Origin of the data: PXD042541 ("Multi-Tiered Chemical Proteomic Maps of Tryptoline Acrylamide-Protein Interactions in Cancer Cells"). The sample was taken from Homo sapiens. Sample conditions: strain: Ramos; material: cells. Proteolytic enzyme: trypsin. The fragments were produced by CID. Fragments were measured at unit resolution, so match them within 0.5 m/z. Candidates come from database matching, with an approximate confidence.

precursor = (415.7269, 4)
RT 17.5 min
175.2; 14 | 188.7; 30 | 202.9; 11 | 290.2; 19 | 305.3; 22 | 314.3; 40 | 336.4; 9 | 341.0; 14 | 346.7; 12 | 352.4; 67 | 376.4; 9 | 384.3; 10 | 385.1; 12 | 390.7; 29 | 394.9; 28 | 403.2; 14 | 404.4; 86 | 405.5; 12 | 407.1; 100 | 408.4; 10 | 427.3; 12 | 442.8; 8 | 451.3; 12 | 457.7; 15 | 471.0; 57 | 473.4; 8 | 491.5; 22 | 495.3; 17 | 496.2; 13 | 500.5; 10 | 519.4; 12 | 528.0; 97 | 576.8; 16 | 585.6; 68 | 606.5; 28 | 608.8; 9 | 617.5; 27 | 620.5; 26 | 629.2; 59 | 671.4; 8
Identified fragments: 175.2 y1 +R, 290.2 y2 +D, 427.3 y3 +H, 671.4 y5 +PF, 336.4 y5++, 471.0 y7++ +LR, 314.3 y7+++, 528.0 y8++ +N, 352.4 y8+++, 585.6 y9++ +D, 629.2 y10++ +S, 404.4 b1 +(+304.21)-V, 491.5 b2 +S, 606.5 b3 +D, 617.5 b8++, 473.4 b2-H2O, 408.4 b5-H2O++, 376.4 a1, 405.5 b1 iso1
Suggested sequence: (+304.21)-VSDNLRPFHDR
Confidence in the match: 0.95
Runners-up: none
PTMs: a TMTpro tag on the N-terminus; Theoretical neutral mass: 1658.8813 Da; Neutral mass: 1658.878 Da